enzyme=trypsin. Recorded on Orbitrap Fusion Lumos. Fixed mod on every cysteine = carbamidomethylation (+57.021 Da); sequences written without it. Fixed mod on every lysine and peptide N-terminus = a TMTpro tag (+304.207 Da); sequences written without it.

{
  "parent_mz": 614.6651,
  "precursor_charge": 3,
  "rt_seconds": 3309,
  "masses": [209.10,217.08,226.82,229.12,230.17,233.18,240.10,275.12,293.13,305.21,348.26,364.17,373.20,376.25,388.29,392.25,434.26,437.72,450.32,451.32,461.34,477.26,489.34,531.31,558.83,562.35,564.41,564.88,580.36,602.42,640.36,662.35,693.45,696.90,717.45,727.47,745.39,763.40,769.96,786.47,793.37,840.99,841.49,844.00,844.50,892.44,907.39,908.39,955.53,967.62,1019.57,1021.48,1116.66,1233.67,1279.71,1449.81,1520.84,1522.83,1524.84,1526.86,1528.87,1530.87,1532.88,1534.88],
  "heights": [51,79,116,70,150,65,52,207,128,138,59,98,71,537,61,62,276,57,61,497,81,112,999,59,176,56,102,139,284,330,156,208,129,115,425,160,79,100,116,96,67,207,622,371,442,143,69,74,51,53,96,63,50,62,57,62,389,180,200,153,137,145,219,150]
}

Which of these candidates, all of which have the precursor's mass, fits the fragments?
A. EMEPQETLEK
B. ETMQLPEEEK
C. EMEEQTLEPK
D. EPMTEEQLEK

D
b and y ions matched in the spectrum: 4 for A, 3 for B, 2 for C and 9 for D.

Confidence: confident
Fragment ions: y1 (451.32), y2 (580.36), b1 (434.26), b3 (662.35), b5 (892.44), intact tag (305.21), y3 (693.45), b4 (763.40), b4-H2O (745.39), b6 (1021.48), b2 (531.31), y2-H2O (562.35)
Further peaks fit a co-eluting peptide: AILDSEDDAELAHH/3 at m/z 613.97, with y2 (293.13), y3 (364.17), y4 (477.26), b2 (489.34), b3 (602.42), b4 (717.45), y8 (907.39)